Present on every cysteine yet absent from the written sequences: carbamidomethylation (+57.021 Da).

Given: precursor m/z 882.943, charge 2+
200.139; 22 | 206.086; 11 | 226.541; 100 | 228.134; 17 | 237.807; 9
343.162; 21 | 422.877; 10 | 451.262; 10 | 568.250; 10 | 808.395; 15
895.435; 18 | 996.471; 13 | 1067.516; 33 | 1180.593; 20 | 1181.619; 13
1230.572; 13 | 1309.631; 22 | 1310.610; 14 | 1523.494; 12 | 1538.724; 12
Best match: NIDIELATSGGQDIYR
Assignment confidence: 99%
Mods: none | Calculated mass: 1763.8690 Da | Share of listed intensity explained: 51% | Order not fixed by the main ion series: N1-I2, G10-D13, I14-R16
Explained peaks: y3 = 451.26; y7 = 808.40; y8 = 895.44; y9 = 996.47; y10 = 1067.52; y11 = 1180.59; y12 = 1309.63; b2 = 228.13; b3 = 343.16; b5-NH3 = 568.25; a2 = 200.14

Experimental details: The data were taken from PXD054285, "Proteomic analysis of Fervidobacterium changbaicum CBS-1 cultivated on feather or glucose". Derived from Fervidobacterium changbaicum. Recorded for this sample: strain: CBS-1; genome: CP026721. Enzymatic digestion was performed using trypsin. What were the spectra measured on? Orbitrap Exploris 480.